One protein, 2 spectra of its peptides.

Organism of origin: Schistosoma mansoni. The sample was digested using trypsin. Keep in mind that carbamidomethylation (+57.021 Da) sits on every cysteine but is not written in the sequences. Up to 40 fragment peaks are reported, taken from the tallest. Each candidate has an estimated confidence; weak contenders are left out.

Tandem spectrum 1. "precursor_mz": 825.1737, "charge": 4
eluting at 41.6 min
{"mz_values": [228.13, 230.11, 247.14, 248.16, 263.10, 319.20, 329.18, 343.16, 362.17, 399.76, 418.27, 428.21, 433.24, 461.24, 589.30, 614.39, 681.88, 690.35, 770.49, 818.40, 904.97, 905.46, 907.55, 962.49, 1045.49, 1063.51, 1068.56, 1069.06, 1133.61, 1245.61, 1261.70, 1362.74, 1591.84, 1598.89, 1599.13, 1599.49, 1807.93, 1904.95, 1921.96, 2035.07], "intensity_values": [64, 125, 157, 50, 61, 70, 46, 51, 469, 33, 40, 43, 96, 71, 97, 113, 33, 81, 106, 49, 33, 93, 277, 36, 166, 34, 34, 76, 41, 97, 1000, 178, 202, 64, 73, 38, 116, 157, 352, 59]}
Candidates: {"VFDVQTQSGTVTINSETQTPQEHRPVVATK": "very high"}
Fragment assignments: internal VQ 228.13 | internal QT 230.11 | b2 247.14 | y2 248.16 | internal FD 263.10 | y3 319.20 | internal VQT 329.18 | internal DVQ 343.16 | b3 362.17 | y4 418.27 | internal TQTP 428.21 | a4 433.24 | b4 461.24 | b5 589.30 | y6 614.39 | y12^2+ 681.88 | b6 690.35 | y7 770.49 | b7 818.40 | y8 907.55 | b10-H2O 1045.49 | b10 1063.51 | y19^2+ 1068.56 | b12-H2O 1245.61 | y11 1261.70 | y12 1362.74 | y14 1591.84 | y16 1807.93 | y17-NH3 1904.95 | y17 1921.96 | y18 2035.07

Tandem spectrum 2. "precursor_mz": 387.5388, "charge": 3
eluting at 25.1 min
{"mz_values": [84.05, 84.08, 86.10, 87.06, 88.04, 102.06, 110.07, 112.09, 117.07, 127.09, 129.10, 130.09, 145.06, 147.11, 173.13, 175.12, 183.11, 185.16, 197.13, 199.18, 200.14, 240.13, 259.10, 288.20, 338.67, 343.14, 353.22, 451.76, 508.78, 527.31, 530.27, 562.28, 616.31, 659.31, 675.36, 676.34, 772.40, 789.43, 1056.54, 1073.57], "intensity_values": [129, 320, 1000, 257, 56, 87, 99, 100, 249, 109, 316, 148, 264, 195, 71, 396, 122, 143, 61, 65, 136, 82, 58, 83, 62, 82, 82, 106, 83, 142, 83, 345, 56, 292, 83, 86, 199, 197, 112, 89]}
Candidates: {"SGNLLEESRR": "very high"}
Fragment assignments: imm(E-H2O) 84.05 | imm(L/I) 86.10 | imm(N) 87.06 | imm(E) 102.06 | imm(R-NH3) 112.09 | a2 117.07 | b2 145.06 | y1 175.12 | b3 259.10 | y5^2+ 338.67 | y7^2+ 451.76 | y8^2+ 508.78 | y4-NH3 530.27 | y5-NH3 659.31 | y5 676.34 | y6-NH3 772.40 | y6 789.43 | y9-NH3 1056.54 | y9 1073.57

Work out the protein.
SH3_10 domain-containing protein (A0A5K4F489).